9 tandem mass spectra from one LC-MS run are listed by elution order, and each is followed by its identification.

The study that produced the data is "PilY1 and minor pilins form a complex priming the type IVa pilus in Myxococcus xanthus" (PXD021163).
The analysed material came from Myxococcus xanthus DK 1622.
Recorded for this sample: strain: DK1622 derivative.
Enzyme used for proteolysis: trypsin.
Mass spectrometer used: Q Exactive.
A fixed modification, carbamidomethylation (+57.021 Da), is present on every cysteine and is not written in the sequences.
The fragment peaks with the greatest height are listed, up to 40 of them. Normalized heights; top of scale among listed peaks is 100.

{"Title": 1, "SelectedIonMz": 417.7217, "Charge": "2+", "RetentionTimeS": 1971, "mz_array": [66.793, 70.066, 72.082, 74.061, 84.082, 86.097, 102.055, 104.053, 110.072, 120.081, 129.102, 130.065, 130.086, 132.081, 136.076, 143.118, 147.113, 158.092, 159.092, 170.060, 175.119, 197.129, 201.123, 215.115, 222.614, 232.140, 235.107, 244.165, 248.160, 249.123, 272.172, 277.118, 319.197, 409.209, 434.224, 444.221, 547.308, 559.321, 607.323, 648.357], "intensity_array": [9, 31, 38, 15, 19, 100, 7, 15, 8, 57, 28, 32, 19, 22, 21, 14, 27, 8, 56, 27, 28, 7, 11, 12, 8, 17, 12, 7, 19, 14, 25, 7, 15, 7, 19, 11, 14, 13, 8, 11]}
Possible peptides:
- WTLDATK (confidence 0.99)
Molecular formula: C38H59N9O12
Calculated mass: 833.4283 Da
Error: +0.6 ppm
Protein's organism: Myxococcus xanthus
Neutral mass: 833.429 Da
Marked peaks: 147.113 = y1; 248.160 = y2; 319.197 = y3; 434.224 = y4; 547.308 = y5; 648.357 = y6; 129.102 = y1-H2O; 130.086 = y1-NH3; 409.209 = p-NH3^2+; 74.061 = immonium T; 84.082 = immonium K-NH3; 86.097 = immonium L/I; 159.092 = immonium W

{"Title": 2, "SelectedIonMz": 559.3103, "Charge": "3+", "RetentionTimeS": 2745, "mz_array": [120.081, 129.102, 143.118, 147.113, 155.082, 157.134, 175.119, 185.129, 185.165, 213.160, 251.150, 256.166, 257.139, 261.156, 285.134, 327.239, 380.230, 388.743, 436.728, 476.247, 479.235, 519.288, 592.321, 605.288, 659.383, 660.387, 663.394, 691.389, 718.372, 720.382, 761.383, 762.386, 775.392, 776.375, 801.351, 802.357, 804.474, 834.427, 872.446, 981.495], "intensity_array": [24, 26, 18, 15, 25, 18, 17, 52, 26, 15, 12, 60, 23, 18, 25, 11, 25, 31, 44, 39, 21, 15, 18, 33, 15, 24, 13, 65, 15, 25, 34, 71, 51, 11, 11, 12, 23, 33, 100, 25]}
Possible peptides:
- VLLHNNLPGLESQGGK (confidence 0.99)
Molecular formula: C73H122N22O23
Calculated mass: 1674.9053 Da
Error: +2.2 ppm
Protein's organism: Myxococcus xanthus
Neutral mass: 1674.909 Da
Marked peaks: 147.113 = y1; 261.156 = y3; 476.247 = y5; 605.288 = y6; 718.372 = y7; 775.392 = y8; 872.446 = y9; 436.728 = y9^2+; 213.160 = b2; 691.389 = b6; 804.474 = b7; 129.102 = y1-H2O; 185.165 = a2; 663.394 = a6; 155.082 = internal PG; 251.150 = internal LH; 479.235 = internal LHNN

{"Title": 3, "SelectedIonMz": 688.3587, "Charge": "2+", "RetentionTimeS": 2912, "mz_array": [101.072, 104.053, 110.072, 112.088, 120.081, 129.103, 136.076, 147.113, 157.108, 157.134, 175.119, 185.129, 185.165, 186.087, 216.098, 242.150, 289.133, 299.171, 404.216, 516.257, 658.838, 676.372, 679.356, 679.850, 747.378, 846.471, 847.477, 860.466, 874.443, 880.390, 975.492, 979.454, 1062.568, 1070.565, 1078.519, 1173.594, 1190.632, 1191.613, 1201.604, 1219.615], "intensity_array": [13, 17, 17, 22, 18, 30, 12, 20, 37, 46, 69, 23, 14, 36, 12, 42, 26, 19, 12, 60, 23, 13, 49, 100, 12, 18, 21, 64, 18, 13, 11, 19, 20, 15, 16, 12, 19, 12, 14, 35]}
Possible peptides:
- RPFDLSTGPVMR (confidence 0.99)
Molecular formula: C60H98N18O17S
Calculated mass: 1374.7078 Da
Error: -3.6 ppm
Protein's organism: Myxococcus xanthus
Neutral mass: 1374.703 Da
Marked peaks: 175.119 = y1; 747.378 = y7; 860.466 = y8; 975.492 = y9; 1219.615 = y11; 516.257 = b4; 874.443 = b8; 1070.565 = b10; 1201.604 = b11; 157.108 = y1-H2O; 289.133 = y2-NH3; 679.356 = p-H2O^2+; 679.850 = p-NH3^2+; 104.053 = immonium M; 112.088 = immonium R-NH3; 120.081 = immonium F

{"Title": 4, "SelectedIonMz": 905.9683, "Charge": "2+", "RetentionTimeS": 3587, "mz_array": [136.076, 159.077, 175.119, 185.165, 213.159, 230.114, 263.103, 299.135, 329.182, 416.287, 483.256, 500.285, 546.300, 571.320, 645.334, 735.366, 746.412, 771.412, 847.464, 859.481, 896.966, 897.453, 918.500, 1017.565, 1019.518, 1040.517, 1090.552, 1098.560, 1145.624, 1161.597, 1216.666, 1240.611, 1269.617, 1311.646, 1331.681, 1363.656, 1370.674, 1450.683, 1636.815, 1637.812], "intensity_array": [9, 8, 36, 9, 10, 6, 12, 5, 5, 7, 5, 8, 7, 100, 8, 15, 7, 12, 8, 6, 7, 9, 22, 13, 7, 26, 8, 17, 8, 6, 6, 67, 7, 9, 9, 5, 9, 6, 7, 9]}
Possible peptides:
- IVESWRPAWDAPVER (confidence 0.90)
Molecular formula: C83H123N23O23
Calculated mass: 1809.9162 Da
Error: +3.2 ppm
Protein's organism: Myxococcus xanthus
Neutral mass: 1809.922 Da
Marked peaks: 175.119 = y1; 500.285 = y4; 571.320 = y5; 1040.517 = y9; 735.366 = y12^2+; 213.159 = b2; 771.412 = b6; 1240.611 = b10; 1311.646 = b11; 1636.815 = b14; 483.256 = y4-NH3; 185.165 = a2; 896.966 = p-H2O^2+; 897.453 = p-NH3^2+
Probably mixed in: TAVGITGNPGAVEPEPFR (2+), giving 329.182 = b4; 645.334 = y5; 1098.560 = y10; 1269.617 = y12; 1370.674 = y13; 1637.812 = b17

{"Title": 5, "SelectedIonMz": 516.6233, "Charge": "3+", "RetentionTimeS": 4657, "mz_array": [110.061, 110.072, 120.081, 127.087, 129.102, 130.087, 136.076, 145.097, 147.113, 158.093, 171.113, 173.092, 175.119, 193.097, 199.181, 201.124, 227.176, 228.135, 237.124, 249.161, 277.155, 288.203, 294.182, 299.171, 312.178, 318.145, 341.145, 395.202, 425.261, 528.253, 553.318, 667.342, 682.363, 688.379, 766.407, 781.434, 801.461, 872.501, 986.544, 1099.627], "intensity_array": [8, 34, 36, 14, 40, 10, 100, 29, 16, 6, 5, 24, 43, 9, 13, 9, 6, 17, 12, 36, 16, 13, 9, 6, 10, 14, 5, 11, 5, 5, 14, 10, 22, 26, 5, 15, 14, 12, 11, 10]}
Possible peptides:
- ATYLLNALGTHVFK (confidence 0.99)
Molecular formula: C73H114N18O19
Calculated mass: 1546.8508 Da
Error: -1.7 ppm
Neutral mass: 1546.848 Da
Marked peaks: 147.113 = y1; 294.182 = y2; 688.379 = y6; 801.461 = y7; 872.501 = y8; 986.544 = y9; 1099.627 = y10; 173.092 = b2; 129.102 = y1-H2O; 130.087 = y1-NH3; 277.155 = y2-NH3; 318.145 = b3-H2O; 145.097 = a2; 171.113 = internal LG; 199.181 = internal LL-CO; 227.176 = internal LL; 228.135 = internal LN; 299.171 = internal LNA; 395.202 = internal GTHV; 110.072 = immonium H; 120.081 = immonium F; 136.076 = immonium Y

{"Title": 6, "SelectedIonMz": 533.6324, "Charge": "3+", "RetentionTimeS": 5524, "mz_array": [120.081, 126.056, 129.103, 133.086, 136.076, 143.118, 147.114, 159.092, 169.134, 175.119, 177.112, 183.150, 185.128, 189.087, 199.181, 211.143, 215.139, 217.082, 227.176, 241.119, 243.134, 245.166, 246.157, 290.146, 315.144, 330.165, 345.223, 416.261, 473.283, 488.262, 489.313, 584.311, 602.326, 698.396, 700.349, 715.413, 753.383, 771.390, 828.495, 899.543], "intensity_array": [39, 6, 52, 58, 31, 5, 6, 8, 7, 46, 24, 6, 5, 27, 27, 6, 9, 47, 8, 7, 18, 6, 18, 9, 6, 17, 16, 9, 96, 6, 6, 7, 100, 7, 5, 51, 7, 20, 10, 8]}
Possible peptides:
- SELLEGAALLEGAVAR (confidence 0.99)
Molecular formula: C69H119N19O24
Calculated mass: 1597.8675 Da
Error: +4.9 ppm
Protein's organism: Myxococcus xanthus
Neutral mass: 1597.875 Da
Marked peaks: 175.119 = y1; 246.157 = y2; 345.223 = y3; 416.261 = y4; 473.283 = y5; 602.326 = y6; 715.413 = y7; 828.495 = y8; 217.082 = b2; 330.165 = b3; 700.349 = b7; 771.390 = b8; 584.311 = y6-H2O; 753.383 = b8-H2O; 189.087 = a2; 185.128 = internal AL; 199.181 = internal LL-CO; 215.139 = internal EL-CO; 227.176 = internal LL; 243.134 = internal EL

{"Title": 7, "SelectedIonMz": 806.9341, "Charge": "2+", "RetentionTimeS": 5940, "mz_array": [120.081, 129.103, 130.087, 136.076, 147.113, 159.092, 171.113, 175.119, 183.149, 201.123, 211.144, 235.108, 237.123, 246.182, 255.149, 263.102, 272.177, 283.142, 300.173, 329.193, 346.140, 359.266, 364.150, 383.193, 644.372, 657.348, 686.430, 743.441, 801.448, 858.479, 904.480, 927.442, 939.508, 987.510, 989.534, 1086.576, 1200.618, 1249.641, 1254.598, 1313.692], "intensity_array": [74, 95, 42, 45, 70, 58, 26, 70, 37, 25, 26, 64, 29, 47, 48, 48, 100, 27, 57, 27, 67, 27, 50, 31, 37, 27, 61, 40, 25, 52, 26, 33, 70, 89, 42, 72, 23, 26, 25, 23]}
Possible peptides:
- WLLDFHDPMVLVK (confidence 0.99)
Molecular formula: C78H117N17O18S
Calculated mass: 1611.8483 Da
Error: +3.3 ppm
Protein's organism: Myxococcus xanthus
Neutral mass: 1611.854 Da
Marked peaks: 147.113 = y1; 246.182 = y2; 359.266 = y3; 686.430 = y6; 801.448 = y7; 1200.618 = y10; 1313.692 = y11; 657.348 = y11^2+; 300.173 = b2; 927.442 = b7; 1254.598 = b10; 129.103 = y1-H2O; 130.087 = y1-NH3; 272.177 = a2; 120.081 = immonium F; 159.092 = immonium W

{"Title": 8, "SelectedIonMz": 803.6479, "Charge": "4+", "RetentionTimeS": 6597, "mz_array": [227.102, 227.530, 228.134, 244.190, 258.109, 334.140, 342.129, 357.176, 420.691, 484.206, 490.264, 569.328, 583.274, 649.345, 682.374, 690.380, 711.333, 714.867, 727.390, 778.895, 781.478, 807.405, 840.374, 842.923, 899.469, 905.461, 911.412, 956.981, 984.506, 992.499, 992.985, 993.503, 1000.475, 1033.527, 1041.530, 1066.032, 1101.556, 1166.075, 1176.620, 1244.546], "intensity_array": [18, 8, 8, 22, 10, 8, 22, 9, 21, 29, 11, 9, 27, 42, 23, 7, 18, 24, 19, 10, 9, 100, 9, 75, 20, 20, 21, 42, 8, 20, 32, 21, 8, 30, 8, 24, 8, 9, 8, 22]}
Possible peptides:
- GLPEDAAVQEAFADLAGQMPGREDEAIAALR (confidence 0.90)
Molecular formula: C137H219N39O48S
Calculated mass: 3210.5615 Da
Error: +0.3 ppm
Protein's organism: Myxococcus xanthus
Neutral mass: 3210.562 Da
Marked peaks: 649.345 = y12^2+; 714.867 = y13^2+; 778.895 = y14^2+; 807.405 = y15^2+; 842.923 = y16^2+; 899.469 = y17^2+; 956.981 = y18^2+; 992.499 = y19^2+; 1066.032 = y20^2+; 1101.556 = y21^2+; 1166.075 = y22^2+; 583.274 = b6; 227.102 = internal PE; 228.134 = internal VQ; 258.109 = internal QE; 334.140 = internal FAD; 342.129 = internal PED; 357.176 = internal VQE; 484.206 = internal PEDAA

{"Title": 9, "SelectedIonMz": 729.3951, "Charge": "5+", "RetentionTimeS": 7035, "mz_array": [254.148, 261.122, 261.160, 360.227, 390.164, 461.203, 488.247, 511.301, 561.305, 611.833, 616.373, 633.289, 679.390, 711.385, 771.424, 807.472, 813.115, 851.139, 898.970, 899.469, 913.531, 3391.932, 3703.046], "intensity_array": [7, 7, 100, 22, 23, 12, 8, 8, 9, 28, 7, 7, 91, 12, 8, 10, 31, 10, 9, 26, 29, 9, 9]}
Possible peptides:
- IFVPYEATATLGAVATLKEVFAQTGDAAKPAPAPAR (confidence 0.90)
Molecular formula: C167H264N42O49
Calculated mass: 3641.9457 Da
Error: -1.8 ppm
Protein's organism: Myxococcus xanthus
Neutral mass: 3641.939 Da
Marked peaks: 511.301 = y5; 679.390 = y7; 561.305 = y12^2+; 611.833 = y13^2+; 711.385 = y15^2+; 898.970 = y18^2+; 813.115 = y25^3+; 261.160 = b2; 360.227 = b3; 261.122 = internal PY; 390.164 = internal PYE; 461.203 = internal PYEA; 633.289 = internal PYEATA